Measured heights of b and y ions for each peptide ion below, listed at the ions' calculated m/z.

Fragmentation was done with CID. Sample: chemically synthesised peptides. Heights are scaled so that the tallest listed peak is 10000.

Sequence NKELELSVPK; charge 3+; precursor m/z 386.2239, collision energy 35
1) 147.113 385 = y1
2) 215.637 961 = y4²⁺
3) 243.145 577 = b2
4) 244.166 2500 = y2
5) 272.179 6348 = y5²⁺
6) 307.661 6924 = b5²⁺
7) 336.700 577 = y6²⁺
8) 343.234 2307 = y3
9) 364.203 7310 = b6²⁺
10) 372.188 577 = b3
11) 393.242 192 = y7²⁺
12) 407.719 1923 = b7²⁺
13) 430.266 10000 = y4
14) 457.253 961 = b8²⁺
15) 485.272 2886 = b4
16) 505.779 192 = b9²⁺
17) 521.811 769 = y9²⁺
18) 543.350 5962 = y5
19) 614.314 5962 = b5
20) 672.393 192 = y6
21) 727.398 577 = b6

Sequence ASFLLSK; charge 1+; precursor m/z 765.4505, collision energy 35
1) 234.145 1100 = y2
2) 306.145 3401 = b3
3) 347.229 5298 = y3
4) 419.229 10000 = b4
5) 460.313 3799 = y4
6) 532.313 6499 = b5
7) 607.381 3301 = y5
8) 619.345 3701 = b6
9) 694.413 900 = y6

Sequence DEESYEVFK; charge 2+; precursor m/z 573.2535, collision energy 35
1) 245.077 4399 = b2
2) 294.181 1500 = y2
3) 374.119 2000 = b3
4) 393.250 900 = y3
5) 451.219 200 = y7²⁺
6) 461.151 1000 = b4
7) 515.740 400 = y8²⁺
8) 522.292 1700 = y4
9) 624.215 300 = b5
10) 685.356 2800 = y5
11) 753.257 600 = b6
12) 772.388 7002 = y6
13) 852.326 1100 = b7
14) 901.430 10000 = y7
15) 999.394 700 = b8

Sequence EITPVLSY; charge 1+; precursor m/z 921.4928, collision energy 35
1) 344.182 100 = b3
2) 382.197 400 = y3
3) 540.303 1500 = b5
4) 578.318 10000 = y5
5) 653.387 4600 = b6
6) 679.366 2800 = y6
7) 740.419 3899 = b7

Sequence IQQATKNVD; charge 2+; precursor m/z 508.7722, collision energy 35
1) 233.113 300 = y2
2) 242.150 2000 = b2
3) 335.698 400 = b6²⁺
4) 347.156 200 = y3
5) 370.208 1100 = b3
6) 392.719 1899 = b7²⁺
7) 441.246 1100 = b4
8) 442.253 10000 = b8²⁺
9) 452.230 1100 = y8²⁺
10) 475.251 700 = y4
11) 542.293 800 = b5
12) 576.299 800 = y5
13) 647.336 1500 = y6
14) 670.388 700 = b6
15) 775.394 4500 = y7
16) 784.431 1801 = b7
17) 883.500 400 = b8

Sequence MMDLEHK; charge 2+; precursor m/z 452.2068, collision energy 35
1) 147.113 400 = y1
2) 263.088 1400 = b2
3) 284.172 800 = y2
4) 321.166 200 = y5²⁺
5) 378.115 1400 = b3
6) 379.154 200 = b6²⁺
7) 386.687 1200 = y6²⁺
8) 413.214 600 = y3
9) 526.298 1200 = y4
10) 620.242 400 = b5
11) 641.325 10000 = y5
12) 757.301 1000 = b6
13) 772.366 4199 = y6

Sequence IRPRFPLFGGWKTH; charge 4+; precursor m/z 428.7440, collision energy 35
1) 129.066 400 = y2²⁺
2) 156.077 1700 = y1
3) 193.113 200 = y3²⁺
4) 229.119 200 = y6³⁺
5) 257.124 1400 = y2
6) 262.177 1700 = b4²⁺
7) 270.192 600 = b2
8) 278.142 100 = y7³⁺
9) 286.153 800 = y4²⁺
10) 314.664 1600 = y5²⁺
11) 315.836 400 = y8³⁺
12) 335.711 1700 = b5²⁺
13) 343.174 2000 = y6²⁺
14) 348.187 500 = y9³⁺
15) 362.219 700 = b9³⁺
16) 367.245 500 = b3
17) 381.226 200 = b10³⁺
18) 384.237 1300 = b6²⁺
19) 385.219 3301 = y3
20) 397.210 500 = y10³⁺
21) 416.709 500 = y7²⁺
22) 440.779 5200 = b7²⁺
23) 443.252 300 = b11³⁺
24) 473.251 300 = y8²⁺
25) 481.595 1300 = y12³⁺
26) 485.951 300 = b12³⁺
27) 514.314 4800 = b8²⁺
28) 519.633 2800 = b13³⁺
29) 521.777 900 = y9²⁺
30) 523.346 200 = b4
31) 533.628 300 = y13³⁺
32) 542.824 5298 = b9²⁺
33) 571.299 10000 = y4
34) 595.311 600 = y10²⁺
35) 628.320 800 = y5
36) 664.375 2000 = b11²⁺
37) 673.362 1100 = y11²⁺
38) 685.342 1400 = y6
39) 728.422 800 = b12²⁺
40) 832.410 300 = y7

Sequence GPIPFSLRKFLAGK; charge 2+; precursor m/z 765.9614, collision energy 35
1) 275.171 200 = y3
2) 388.255 300 = y4
3) 535.324 300 = y5
4) 572.337 100 = b10²⁺
5) 583.856 200 = y10²⁺
6) 628.879 300 = b11²⁺
7) 632.382 10000 = y11²⁺
8) 663.419 300 = y6
9) 664.398 600 = b12²⁺
10) 688.924 500 = y12²⁺
11) 692.909 800 = b13²⁺
12) 712.403 300 = b7
13) 737.451 1300 = y13²⁺
14) 819.520 200 = y7
15) 868.504 200 = b8
16) 932.604 200 = y8
17) 996.599 400 = b9
18) 1019.636 400 = y9
19) 1143.667 400 = b10
20) 1166.704 300 = y10
21) 1256.751 500 = b11
22) 1263.757 2100 = y11
23) 1327.788 300 = b12
24) 1384.810 200 = b13

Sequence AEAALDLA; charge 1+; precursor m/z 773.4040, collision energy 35
1) 272.124 200 = b3
2) 343.161 300 = b4
3) 431.250 200 = y4
4) 456.245 1100 = b5
5) 502.287 200 = y5
6) 571.272 3601 = b6
7) 573.324 500 = y6
8) 684.356 10000 = b7

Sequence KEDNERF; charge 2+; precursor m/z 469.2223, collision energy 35
1) 166.086 1803 = y1
2) 258.145 164 = b2
3) 322.187 656 = y2
4) 340.654 328 = y5²⁺
5) 373.172 820 = b3
6) 386.683 656 = b6²⁺
7) 451.230 10000 = y3
8) 565.273 1476 = y4
9) 616.257 164 = b5
10) 680.300 2131 = y5
11) 809.342 3442 = y6

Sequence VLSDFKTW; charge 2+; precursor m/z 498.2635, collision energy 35
1) 205.097 200 = y1
2) 213.160 2900 = b2
3) 300.192 300 = b3
4) 306.145 200 = y2
5) 392.187 200 = y6²⁺
6) 415.219 300 = b4
7) 434.240 200 = y3
8) 448.729 400 = y7²⁺
9) 562.287 100 = b5
10) 581.308 600 = y4
11) 690.382 100 = b6
12) 696.335 600 = y5
13) 783.367 10000 = y6
14) 791.430 400 = b7
15) 896.451 300 = y7

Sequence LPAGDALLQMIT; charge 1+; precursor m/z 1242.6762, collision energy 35
1) 454.230 400 = b5
2) 525.267 1000 = b6
3) 638.351 1600 = b7
4) 751.435 1801 = b8
5) 789.454 400 = y7
6) 879.493 2800 = b9
7) 1010.534 7300 = b10
8) 1032.539 100 = y10
9) 1123.618 10000 = b11
10) 1129.592 500 = y11

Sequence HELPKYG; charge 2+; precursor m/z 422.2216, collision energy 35
1) 239.103 9482 = y2
2) 267.109 5000 = b2
3) 303.174 862 = b5²⁺
4) 367.198 862 = y3
5) 380.193 4482 = b3
6) 384.706 10000 = b6²⁺
7) 464.250 2413 = y4
8) 477.246 517 = b4
9) 577.334 5000 = y5
10) 605.341 6724 = b5
11) 706.377 2413 = y6